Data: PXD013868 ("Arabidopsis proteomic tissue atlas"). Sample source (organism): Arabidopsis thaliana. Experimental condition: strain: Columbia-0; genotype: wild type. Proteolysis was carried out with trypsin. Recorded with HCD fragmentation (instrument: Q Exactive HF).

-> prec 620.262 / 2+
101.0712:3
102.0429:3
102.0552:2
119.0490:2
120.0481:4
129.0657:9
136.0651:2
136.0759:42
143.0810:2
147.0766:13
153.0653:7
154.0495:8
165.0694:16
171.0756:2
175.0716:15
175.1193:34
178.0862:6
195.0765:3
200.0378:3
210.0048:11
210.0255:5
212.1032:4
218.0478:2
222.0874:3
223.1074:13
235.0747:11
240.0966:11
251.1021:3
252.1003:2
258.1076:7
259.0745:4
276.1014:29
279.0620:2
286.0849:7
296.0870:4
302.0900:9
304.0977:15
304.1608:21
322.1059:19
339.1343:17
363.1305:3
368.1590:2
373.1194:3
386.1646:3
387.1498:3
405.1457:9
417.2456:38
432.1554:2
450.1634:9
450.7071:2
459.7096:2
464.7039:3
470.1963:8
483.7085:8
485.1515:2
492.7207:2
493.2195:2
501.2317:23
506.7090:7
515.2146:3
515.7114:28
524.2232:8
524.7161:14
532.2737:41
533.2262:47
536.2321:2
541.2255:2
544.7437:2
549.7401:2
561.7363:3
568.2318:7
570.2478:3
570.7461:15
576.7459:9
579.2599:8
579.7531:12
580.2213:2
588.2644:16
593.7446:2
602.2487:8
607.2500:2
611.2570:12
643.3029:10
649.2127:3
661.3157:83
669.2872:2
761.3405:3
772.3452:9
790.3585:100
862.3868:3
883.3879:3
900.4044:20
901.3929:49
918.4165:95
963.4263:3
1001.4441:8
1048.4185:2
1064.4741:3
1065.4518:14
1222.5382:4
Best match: SSM[+15.9949]QEEDLER [confident]
Molecular formula: C47H78N14O23S
Bonds covered: 9 of 9
Observed mass: 1238.509 Da
Explained peaks:
  790.3585 y6
  918.4165 y7
  661.3157 y5
  901.3929 y7-NH3
  533.2262 y8 2+
  532.2737 y4
  417.2456 y3
  175.1193 y1
  276.1014 int M[+15.9949]Q
  501.2317 y8-CH4SO 2+
  304.1608 y2
  900.4044 y7-H2O
  322.1059 b3
  588.2644 parent-CH4SO 2+
  175.0716 b2
  304.0977 b3-H2O
  1065.4518 y8
  524.7161 y8-NH3 2+
  147.0766 a2
  611.2570 parent-H2O 2+
  235.0747 int SM[+15.9949]
  643.3029 y5-H2O
  405.1457 int M[+15.9949]QE
  450.1634 b4
  576.7459 y9 2+
  772.3452 y6-H2O
  524.2232 y8-H2O 2+
  568.2318 y9-NH3 2+
  258.1076 b3-CH4SO
  386.1646 b4-CH4SO
  101.0712 imm(Q)
  387.1498 int QEE
  363.1305 int SM[+15.9949]Q
  102.0552 imm(E)
  459.7096 y7 2+
  1048.4185 y8-NH3
  432.1554 b4-H2O
  544.7437 y9-CH4SO 2+
  450.7071 y7-H2O 2+